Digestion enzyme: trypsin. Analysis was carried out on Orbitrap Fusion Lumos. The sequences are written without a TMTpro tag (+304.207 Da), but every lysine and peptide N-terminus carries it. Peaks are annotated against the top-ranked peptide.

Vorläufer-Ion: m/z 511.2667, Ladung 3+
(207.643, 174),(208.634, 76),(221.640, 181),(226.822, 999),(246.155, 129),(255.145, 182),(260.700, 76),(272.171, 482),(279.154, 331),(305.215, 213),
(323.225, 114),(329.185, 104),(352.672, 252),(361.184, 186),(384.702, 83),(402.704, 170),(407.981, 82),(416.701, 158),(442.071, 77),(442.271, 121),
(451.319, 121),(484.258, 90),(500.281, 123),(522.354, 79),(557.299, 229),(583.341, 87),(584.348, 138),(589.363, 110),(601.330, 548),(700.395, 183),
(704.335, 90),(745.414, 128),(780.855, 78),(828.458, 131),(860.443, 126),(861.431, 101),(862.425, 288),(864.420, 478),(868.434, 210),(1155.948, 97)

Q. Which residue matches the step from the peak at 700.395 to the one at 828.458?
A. The separation is 128.063, consistent with glutamine (Q) at residue mass 128.059.

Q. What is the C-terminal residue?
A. R (arginine).

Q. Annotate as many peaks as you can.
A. 272.171 [y2 +PR], 500.281 [y4 +VE], 601.330 [y5 +T], 700.395 [y6 +V], 828.458 [y7 +Q], 442.271 [b1 +H], 221.640 [b1^2+], 557.299 [b2 +D], 279.154 [b2^2+], 704.335 [b3 +M(ox)], 352.672 [b3^2+], 416.701 [b4^2+ +Q], 255.145 [y2-17], 305.215 [whole tag]

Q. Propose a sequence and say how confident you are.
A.
1. HDM(ox)QVTVEPR: secure, 99%

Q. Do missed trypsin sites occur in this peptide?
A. Missed cleavages: none.

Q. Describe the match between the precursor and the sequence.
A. Calc. m/z 511.2668, error -0.2 ppm.

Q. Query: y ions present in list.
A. y2, y4, y5, y6 and y7.

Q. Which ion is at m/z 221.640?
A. Peak m/z 221.640 -> b1^2+: the first residue (H), charge 2+.